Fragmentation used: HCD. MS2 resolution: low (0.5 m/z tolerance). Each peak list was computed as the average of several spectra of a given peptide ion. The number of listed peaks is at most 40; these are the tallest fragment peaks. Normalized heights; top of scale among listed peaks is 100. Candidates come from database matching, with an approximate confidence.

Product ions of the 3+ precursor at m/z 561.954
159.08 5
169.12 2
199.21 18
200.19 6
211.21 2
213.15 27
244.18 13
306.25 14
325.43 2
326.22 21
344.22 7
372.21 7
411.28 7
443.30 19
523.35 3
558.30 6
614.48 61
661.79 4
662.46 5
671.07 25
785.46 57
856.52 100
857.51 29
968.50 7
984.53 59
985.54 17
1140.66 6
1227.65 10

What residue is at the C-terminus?
Arginine, i.e. R.

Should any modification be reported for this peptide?
No.

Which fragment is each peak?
{"306.25": "y2", "443.30": "y3", "785.46": "y6", "856.52": "y7", "984.53": "y8", "1140.66": "y10", "1227.65": "y11", "614.48": "y11(2+)", "671.07": "y12(2+)", "344.22": "b3", "661.79": "y12-H2O(2+)", "213.15": "b2-H2O", "326.22": "b3-H2O", "857.51": "y7 13C", "985.54": "y8 13C"}

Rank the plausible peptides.
ETLLSGVQAEVNHMR, probability 99%

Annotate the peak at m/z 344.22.
What appears at m/z 344.22 is b3, namely the first 3 residues (ETL), charge 1+.

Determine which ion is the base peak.
m/z 856.52 is y7: the last 7 residues (AEVNHMR), charge 1+.

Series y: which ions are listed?
y2, y3, y6, y7, y8, y10, y11 and y12.

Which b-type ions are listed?
b3.